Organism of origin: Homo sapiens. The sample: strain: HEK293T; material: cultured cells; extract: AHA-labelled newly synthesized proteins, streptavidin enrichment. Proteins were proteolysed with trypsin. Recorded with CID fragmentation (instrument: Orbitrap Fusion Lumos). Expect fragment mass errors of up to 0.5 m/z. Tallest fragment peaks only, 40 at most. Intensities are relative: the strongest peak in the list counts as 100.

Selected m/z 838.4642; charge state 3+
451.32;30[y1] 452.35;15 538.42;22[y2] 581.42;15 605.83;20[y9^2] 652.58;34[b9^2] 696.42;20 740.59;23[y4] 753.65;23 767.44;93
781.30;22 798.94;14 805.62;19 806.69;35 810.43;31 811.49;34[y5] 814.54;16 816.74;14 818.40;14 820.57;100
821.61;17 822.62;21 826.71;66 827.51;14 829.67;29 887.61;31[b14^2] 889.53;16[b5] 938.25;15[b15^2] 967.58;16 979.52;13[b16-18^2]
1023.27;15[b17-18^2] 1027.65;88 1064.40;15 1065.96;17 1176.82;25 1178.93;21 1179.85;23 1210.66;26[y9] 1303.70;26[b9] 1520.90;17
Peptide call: (+304.21)-LAWTLTANQPSSQATTSK(+304.21) (0.90)
Modified residues: a TMTpro tag on the N-terminus and a TMTpro tag on K18
Formula: C98[13C]14H183N25[15N]4O35
Bond coverage: 7 of 17
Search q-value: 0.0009
Protein: Gamma-tubulin complex component 3 (TUBGCP3, Q96CW5)
Location: 203-220
Measured neutral mass: 2512.371 Da
Stretches of unproven order: L1-L5, T6-Q9, P10-Q13